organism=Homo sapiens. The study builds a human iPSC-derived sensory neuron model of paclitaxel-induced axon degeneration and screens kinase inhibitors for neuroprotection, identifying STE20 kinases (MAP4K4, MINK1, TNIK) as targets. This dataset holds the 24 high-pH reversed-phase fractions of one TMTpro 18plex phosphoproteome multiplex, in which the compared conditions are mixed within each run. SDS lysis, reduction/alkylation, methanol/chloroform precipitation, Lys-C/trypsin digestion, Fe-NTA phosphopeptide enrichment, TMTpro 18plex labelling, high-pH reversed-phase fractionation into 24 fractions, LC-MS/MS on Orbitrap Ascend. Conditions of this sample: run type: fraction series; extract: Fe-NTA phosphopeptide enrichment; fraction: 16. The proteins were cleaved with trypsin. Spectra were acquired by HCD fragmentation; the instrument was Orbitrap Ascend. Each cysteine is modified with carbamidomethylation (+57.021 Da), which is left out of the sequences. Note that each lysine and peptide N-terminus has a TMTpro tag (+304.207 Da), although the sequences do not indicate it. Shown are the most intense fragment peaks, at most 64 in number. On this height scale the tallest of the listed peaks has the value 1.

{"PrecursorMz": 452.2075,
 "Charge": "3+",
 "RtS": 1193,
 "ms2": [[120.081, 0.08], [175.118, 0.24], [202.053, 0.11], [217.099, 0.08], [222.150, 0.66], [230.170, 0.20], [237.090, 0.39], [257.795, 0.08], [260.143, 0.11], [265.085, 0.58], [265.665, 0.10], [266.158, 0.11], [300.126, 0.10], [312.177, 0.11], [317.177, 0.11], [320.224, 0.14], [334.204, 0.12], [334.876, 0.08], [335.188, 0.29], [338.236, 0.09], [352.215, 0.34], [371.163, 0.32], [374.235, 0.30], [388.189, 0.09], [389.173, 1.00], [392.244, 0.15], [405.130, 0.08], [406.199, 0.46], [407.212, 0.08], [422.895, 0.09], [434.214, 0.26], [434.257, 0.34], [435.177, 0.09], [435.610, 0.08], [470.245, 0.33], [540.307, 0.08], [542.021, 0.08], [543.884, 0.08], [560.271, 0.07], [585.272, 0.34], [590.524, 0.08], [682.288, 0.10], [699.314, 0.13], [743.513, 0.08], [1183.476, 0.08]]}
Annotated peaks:
y1: 175.118
y2: 312.177
y4: 470.245
y5: 585.272
y6: 699.314
b1: 392.244
y6-NH3: 682.288
Plausible peptides:
1) SPS[+79.9663]NDSAHR | 85%
2) S[+79.9663]PSNDSAHR | 15%
PTMs: phosphorylation on S3
Chemical formula: C45[13C]7H85N16[15N]2O22P
Mass error: +0.6 ppm
Matched intensity: 16%
Cleavages seen: 6 of 8
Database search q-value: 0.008
From protein: Zinc finger CCCH domain-containing protein 13 (ZC3H13, Q5T200)
Position in protein: 1208-1216
Organism: Homo sapiens
Order taken from the database: P2-S3, S6-A7